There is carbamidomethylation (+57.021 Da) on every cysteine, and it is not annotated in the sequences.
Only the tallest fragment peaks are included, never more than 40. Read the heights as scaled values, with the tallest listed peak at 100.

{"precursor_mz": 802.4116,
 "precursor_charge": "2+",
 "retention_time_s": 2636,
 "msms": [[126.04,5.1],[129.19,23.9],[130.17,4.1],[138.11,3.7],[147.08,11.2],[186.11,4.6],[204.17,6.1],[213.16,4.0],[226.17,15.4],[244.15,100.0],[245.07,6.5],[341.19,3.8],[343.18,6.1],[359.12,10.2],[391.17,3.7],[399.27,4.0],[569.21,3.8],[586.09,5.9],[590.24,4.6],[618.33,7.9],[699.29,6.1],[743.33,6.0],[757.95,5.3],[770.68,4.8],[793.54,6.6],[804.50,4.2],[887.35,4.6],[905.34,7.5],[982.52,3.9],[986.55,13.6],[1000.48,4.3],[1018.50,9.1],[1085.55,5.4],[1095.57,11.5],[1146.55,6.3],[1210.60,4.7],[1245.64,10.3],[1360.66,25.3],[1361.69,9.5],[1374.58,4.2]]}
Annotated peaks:
y1-H2O: 129.19
y1: 147.08
b2-NH3: 213.16
y2-H2O: 226.17
y2: 244.15
y3 or b3: 359.12
y5-NH3: 569.21
a5: 590.24
b5: 618.33
y6: 699.29
parent-H2O++: 793.54
b6: 804.50
b7-H2O: 887.35
b7: 905.34
y8: 986.55
b8-H2O: 1000.48
b8: 1018.50
y9: 1085.55
b9: 1146.55
y10 or b10: 1245.64
b11: 1360.66
b11 M+1: 1361.69
y11: 1374.58
Peptide: KTECVWTLQVDPK
Est. probability: 0.99
Mods: only the fixed ones
Chemical formula: C71H114N18O22S
Precursor error: +0.7 ppm
Intensity explained: 77%
Bonds covered: 9 of 12
Neutral mass: 1602.809 Da

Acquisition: The origin of the sample is Sus scrofa domesticus. The proteins had been digested by trypsin. Ions fragmented via HCD. Fragment tolerance: 0.5 m/z.